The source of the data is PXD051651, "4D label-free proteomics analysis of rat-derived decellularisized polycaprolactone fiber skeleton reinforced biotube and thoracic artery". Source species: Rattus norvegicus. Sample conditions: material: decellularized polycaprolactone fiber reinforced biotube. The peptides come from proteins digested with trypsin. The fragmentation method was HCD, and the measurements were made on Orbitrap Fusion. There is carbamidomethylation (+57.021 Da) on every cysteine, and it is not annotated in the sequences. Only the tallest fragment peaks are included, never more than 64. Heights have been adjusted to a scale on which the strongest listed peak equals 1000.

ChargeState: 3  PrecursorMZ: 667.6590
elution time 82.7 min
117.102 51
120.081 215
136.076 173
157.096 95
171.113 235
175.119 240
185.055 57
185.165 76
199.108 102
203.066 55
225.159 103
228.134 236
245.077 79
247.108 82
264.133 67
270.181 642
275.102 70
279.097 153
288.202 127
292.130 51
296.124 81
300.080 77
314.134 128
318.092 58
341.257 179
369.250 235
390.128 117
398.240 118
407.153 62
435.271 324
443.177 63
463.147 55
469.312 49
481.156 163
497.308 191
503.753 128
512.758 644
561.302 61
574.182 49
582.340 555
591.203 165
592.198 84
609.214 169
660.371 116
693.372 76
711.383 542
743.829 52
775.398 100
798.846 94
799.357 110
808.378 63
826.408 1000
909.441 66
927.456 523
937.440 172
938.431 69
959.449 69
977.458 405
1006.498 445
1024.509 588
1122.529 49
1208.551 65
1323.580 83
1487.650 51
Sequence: VGLVQYN(+0.98)SDPTDEFFLR
ID confidence: 98%
Also possible: none in contention
Elemental formula: C91H133N21O30 | Precursor error: +1.2 ppm
Fragment assignments: 175.119 (y1); 288.202 (y2); 435.271 (y3); 582.340 (y4); 711.383 (y5); 826.408 (y6); 927.456 (y7); 1024.509 (y8); 512.758 (y8(2+)); 157.096 (b2); 270.181 (b3); 369.250 (b4); 497.308 (b5); 660.371 (b6); 775.398 (b7); 977.458 (b9); 693.372 (y5-H2O); 909.441 (y7-H2O); 1006.498 (y8-H2O); 503.753 (y8-H2O(2+)); 1208.551 (y10-H2O); 1323.580 (y11-H2O); 743.829 (y12-H2O(2+)); 959.449 (b9-H2O); 341.257 (a4); 469.312 (a5); 171.113 (int GL); 185.055 (int N(+0.98)S-H2O); 199.108 (int PT); 203.066 (int N(+0.98)S); 228.134 (int VQ); 245.077 (int DE); 264.133 (int QY-CO); 279.097 (int YN(+0.98)); 292.130 (int QY); 296.124 (int DPT-H2O); 300.080 (int N(+0.98)SD-H2O); 314.134 (int DPT); 318.092 (int N(+0.98)SD); 398.240 (int GLVQ); 407.153 (int QYN(+0.98)); 443.177 (int PTDE); 481.156 (int YN(+0.98)SD); 120.081 (imm F); 136.076 (imm Y)